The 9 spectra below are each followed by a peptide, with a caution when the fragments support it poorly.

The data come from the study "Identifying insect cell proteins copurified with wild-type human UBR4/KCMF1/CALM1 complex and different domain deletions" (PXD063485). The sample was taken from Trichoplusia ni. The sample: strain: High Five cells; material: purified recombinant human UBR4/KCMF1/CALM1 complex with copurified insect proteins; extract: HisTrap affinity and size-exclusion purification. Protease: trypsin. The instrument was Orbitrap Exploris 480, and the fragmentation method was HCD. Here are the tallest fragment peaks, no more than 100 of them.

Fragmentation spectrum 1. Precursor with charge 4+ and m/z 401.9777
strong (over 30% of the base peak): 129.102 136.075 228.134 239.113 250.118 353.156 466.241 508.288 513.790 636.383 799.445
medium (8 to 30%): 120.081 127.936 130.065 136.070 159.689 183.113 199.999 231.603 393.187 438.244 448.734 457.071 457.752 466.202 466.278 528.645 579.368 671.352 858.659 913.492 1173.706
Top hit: THNLLLNYGLYRK
How sure: 0.99
Chemical formula: C74H117N21O19
Bonds covered: 8 of 12
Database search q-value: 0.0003
Precursor neutral mass: 1603.882 Da
Labelled peaks:
466.278 y3
636.383 y5
799.445 y6
913.492 y7
513.790 y8++
239.113 b2
353.156 b3
466.241 b4
129.102 y1-H2O
448.734 y7-NH3++
438.244 a4
228.134 int. NL
136.075 imm. Y

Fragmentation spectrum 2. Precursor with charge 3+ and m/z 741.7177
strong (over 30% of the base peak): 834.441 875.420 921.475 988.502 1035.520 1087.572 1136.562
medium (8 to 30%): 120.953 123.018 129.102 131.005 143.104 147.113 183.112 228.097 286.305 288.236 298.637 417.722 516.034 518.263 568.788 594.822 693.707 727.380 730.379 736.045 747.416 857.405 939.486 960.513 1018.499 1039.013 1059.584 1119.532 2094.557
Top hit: (+43.01)-TTTPRSSTIVTNSSTSRQQK
How sure: 0.40
Precursor neutral mass: 2222.131 Da
Labelled peaks:
147.113 y1
747.416 y6
834.441 y7
417.722 y7++
921.475 y8
1035.520 y9
518.263 y9++
1136.562 y10
568.788 y10++
875.420 b8
988.502 b9
1087.572 b10
594.822 b11++
1039.013 b19++
129.102 y1-H2O
730.379 y6-NH3
1018.499 y9-NH3
1119.532 y10-NH3
228.097 b2-H2O
857.405 b8-H2O
960.513 a9
1059.584 a10
736.045 parent-NH3+++

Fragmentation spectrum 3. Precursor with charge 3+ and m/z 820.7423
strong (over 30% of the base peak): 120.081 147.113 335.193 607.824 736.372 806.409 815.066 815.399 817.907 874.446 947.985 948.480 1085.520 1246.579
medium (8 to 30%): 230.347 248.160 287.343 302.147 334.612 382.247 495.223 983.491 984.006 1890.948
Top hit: none found
Precursor neutral mass: 2459.205 Da

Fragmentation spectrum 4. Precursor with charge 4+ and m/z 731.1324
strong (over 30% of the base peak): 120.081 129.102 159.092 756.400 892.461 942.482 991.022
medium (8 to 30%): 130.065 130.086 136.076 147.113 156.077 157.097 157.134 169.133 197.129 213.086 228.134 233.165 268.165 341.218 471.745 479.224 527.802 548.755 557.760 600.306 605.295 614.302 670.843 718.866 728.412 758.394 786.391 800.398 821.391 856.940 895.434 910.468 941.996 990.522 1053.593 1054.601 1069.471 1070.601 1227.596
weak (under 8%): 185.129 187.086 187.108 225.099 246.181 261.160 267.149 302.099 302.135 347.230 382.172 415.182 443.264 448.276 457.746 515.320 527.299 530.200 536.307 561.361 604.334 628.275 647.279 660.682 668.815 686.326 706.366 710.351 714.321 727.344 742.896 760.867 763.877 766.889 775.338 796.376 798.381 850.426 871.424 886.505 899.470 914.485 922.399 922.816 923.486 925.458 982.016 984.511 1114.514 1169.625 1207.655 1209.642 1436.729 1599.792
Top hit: (+43.01)-LSLRNEWPVAIYNDHPFHQLTTVK
How sure: 0.80
Precursor neutral mass: 2920.500 Da
Labelled peaks:
147.113 y1
246.181 y2
347.230 y3
448.276 y4
561.361 y5
1070.601 y9
1207.655 y10
604.334 y10++
1436.729 y12
718.866 y12++
1599.792 y13
800.398 y13++
856.940 y14++
892.461 y15++
941.996 y16++
990.522 y17++
660.682 y17+++
157.097 b1
756.400 b6
942.482 b7
471.745 b7++
1209.642 b10
130.086 y1-NH3
710.351 y12-NH3++
982.016 y17-NH3++
925.458 b7-NH3
129.102 a1
914.485 a7
157.134 int. AI-CO
169.133 int. PV-CO
185.129 int. AI
197.129 int. PV
268.165 int. PVA
530.200 int. YNDH
120.081 imm. F
136.076 imm. Y
159.092 imm. W
991.022 y17++ isotope

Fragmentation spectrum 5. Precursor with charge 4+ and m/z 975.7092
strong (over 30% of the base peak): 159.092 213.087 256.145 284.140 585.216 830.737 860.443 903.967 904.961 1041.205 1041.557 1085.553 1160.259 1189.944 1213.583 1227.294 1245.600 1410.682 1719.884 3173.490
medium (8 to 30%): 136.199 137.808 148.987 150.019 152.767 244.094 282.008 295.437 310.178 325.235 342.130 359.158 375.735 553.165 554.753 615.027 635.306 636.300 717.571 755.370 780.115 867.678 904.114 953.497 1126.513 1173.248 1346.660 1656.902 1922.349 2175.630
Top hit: LTEQYFENTPWPDENEVSPIVDNDHVFM(+15.99)ILYK as its M+1 isotope
How sure: 0.90
Chemical formula: C178H256N40O57S
Bonds covered: 9 of 31
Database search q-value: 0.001
Taxon: Trichoplusia ni
Precursor neutral mass: 3898.808 Da (M+1 peak)
Labelled peaks:
310.178 y2
1410.682 y11
755.370 y12++
1719.884 y14
860.443 y14++
903.967 y15++
953.497 y16++
1245.600 y21++
830.737 y21+++
635.306 b5
1126.513 b9
342.130 int. PDE
359.158 int. TEQ
585.216 int. PDENE
159.092 imm. W

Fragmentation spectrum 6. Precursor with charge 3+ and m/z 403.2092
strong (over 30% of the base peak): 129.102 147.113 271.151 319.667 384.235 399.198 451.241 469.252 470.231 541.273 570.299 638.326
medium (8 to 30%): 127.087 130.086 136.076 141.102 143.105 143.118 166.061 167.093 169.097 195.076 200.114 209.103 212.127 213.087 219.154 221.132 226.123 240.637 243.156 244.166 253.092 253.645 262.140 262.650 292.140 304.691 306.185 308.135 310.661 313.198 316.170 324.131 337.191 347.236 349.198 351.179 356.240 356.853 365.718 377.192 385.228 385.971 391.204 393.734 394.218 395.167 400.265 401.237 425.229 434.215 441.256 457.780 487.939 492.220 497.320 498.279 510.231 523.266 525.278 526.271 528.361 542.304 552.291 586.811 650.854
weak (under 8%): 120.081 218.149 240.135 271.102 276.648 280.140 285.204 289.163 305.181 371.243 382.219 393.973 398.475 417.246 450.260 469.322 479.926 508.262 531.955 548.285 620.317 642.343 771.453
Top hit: (+43.01)-RAPTTPAAHDK
How sure: 0.85
Chemical formula: C50H82N18O17
Bonds covered: 9 of 10
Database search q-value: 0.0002
Taxon: Trichoplusia ni
Precursor neutral mass: 1206.606 Da
Labelled peaks:
147.113 y1
262.140 y2
399.198 y3
470.231 y4
541.273 y5
638.326 y6
319.667 y6++
200.114 b1
271.151 b2
469.252 b4
570.299 b5
129.102 y1-H2O
130.086 y1-NH3
523.266 y5-H2O
620.317 y6-H2O
310.661 y6-H2O++
351.179 b3-NH3
451.241 b4-H2O
226.123 b4-H2O++
552.291 b5-H2O
276.648 b5-H2O++
243.156 a2
441.256 a4
542.304 a5
141.102 int. AP-CO
169.097 int. AP
209.103 int. AH
240.135 int. PAA
253.092 int. HD
280.140 int. AAH
324.131 int. AHD
377.192 int. PAAH
395.167 int. AAHD
492.220 int. PAAHD

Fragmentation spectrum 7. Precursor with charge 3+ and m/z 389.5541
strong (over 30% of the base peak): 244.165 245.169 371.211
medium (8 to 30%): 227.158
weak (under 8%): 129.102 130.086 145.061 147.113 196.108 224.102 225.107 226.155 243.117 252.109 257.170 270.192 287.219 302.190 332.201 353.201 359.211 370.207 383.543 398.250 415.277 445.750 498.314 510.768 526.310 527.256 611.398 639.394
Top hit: RIQQIHNEK as its M+1 isotope
How sure: 0.90
Chemical formula: C49H84N18O15
Bonds covered: 6 of 8
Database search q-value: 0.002
Precursor neutral mass: 1165.640 Da (M+1 peak)
Labelled peaks:
147.113 y1
527.256 y4
270.192 b2
398.250 b3
526.310 b4
639.394 b5
445.750 b7++
129.102 y1-H2O
130.086 y1-NH3
498.314 a4
611.398 a5
383.543 parent-NH3+++

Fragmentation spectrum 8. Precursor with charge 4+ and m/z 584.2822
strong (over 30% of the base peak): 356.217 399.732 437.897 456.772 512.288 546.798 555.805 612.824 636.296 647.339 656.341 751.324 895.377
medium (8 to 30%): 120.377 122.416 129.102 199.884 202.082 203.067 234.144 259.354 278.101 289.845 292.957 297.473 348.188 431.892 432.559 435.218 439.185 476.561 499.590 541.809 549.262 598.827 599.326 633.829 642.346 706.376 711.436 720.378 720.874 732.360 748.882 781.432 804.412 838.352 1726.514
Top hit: (+57.02)-RIRIDSPQSNSQGSDSNSNSK
How sure: 0.50
Other candidates: RIRID(+57.02)SPQSNSQGSDSNSNSK [0.10]
The doubt is over which residue is modified.
Precursor neutral mass: 2333.100 Da
Labelled peaks, assuming the first:
234.144 y2
348.188 y3
435.218 y4
549.262 y5
636.296 y6
751.324 y7
838.352 y8
895.377 y9
356.217 b5++
399.732 b6++
512.288 b8++
555.805 b9++
612.824 b10++
656.341 b11++
437.897 b11+++
720.378 b12++
748.882 b13++
499.590 b13+++
129.102 y1-H2O
439.185 y9-H2O++
781.432 b6-NH3
546.798 b9-H2O++
647.339 b11-H2O++
202.082 int. SN
203.067 int. DS
720.874 b12++ isotope

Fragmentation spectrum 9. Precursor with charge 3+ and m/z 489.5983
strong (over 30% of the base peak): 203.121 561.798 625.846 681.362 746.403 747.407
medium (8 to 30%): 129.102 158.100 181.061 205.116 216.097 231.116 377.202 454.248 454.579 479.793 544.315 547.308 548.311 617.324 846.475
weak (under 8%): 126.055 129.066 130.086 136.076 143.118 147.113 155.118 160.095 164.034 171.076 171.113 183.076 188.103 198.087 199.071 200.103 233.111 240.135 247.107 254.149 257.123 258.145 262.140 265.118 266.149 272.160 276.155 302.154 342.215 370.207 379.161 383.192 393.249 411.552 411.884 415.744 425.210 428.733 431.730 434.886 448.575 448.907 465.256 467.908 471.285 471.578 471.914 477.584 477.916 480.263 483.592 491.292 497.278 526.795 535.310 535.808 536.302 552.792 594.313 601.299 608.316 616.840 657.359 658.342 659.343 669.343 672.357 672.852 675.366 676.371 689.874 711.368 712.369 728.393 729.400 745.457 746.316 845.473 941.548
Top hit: SQYEGRLSRLEK as its M+1 isotope
How sure: 0.99
Chemical formula: C62H104N20O21
Bonds covered: 7 of 11
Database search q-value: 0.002
Taxon: Trichoplusia ni
Precursor neutral mass: 1465.773 Da (M+1 peak)
Labelled peaks:
147.113 y1
276.155 y2
745.457 y6
479.793 y8++
544.315 y9++
625.846 y10++
689.874 y11++
216.097 b2
379.161 b3
129.102 y1-H2O
130.086 y1-NH3
258.145 y2-H2O
941.548 y8-NH3
471.285 y8-NH3++
535.310 y9-H2O++
616.840 y10-H2O++
681.362 y11-NH3++
198.087 b2-H2O
199.071 b2-NH3
188.103 a2
483.592 parent-NH3+++
136.076 imm. Y
535.808 y9-H2O++ isotope